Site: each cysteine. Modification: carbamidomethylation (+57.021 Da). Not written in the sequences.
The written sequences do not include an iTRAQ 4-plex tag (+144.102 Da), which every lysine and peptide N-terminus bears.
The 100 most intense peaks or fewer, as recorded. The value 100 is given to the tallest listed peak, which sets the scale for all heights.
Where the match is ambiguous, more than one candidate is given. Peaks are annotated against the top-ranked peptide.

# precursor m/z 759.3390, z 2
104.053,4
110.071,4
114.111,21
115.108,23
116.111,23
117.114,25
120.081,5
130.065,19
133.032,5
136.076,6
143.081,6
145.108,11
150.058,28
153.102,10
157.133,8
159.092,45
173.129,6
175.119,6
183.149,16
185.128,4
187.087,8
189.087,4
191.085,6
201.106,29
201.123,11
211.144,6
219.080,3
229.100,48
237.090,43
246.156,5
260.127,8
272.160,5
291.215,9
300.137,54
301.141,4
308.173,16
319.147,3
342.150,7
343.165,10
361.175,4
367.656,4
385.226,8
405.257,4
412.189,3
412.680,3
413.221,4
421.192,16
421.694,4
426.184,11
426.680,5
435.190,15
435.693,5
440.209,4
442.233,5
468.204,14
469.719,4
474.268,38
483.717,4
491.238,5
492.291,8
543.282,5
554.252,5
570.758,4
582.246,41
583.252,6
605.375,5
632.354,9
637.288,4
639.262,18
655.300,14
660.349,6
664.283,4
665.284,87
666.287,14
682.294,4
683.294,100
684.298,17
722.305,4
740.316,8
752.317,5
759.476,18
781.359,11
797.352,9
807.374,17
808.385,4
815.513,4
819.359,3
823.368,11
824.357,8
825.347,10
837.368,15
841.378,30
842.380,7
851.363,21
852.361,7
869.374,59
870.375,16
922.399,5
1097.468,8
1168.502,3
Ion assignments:
y1: 150.058
y2: 237.090
b1: 308.173
b2: 468.204
b3: 582.246
b4: 683.294
b5: 869.374
b7: 1097.468
b8: 1168.502
y2-H2O: 219.080
b4-H2O: 665.284
b5-H2O: 851.363
a2: 440.209
a3: 554.252
a4: 655.300
a5: 841.378
int. AI-CO: 157.133
int. IS-CO: 173.129
int. AI: 185.128
int. PM-CO: 201.106
int. IS: 201.123
int. PM: 229.100
int. AIS: 272.160
int. PMA: 300.137
int. PMAI: 413.221
M immonium: 104.053
Y immonium: 136.076
W immonium: 159.092
intact tag: 145.108
reporter: 114.111
reporter: 115.108
reporter: 116.111
reporter: 117.114
int. PMA iso1: 301.141
b3 iso1: 583.252
b4-H2O iso1: 666.287
b4 iso1: 684.298
a5 iso1: 842.380
b5-H2O iso1: 852.361
b5 iso1: 870.375
Match: YCNTWPMAISM [99%]
Theoretical neutral mass: 1516.6635 Da
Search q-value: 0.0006
Protein: Sorbitol dehydrogenase (Sord, Q64442)
Residues: 300-310
Taxon: Mus musculus
Residues whose order the peaks leave open: P6-M7

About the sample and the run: The sample was taken from Mus musculus. Recorded for this sample: material: sperm; itraq mix: Cmtm4 knockout and wild type. Cleaved with trypsin. Measurements were performed with Q Exactive as the instrument.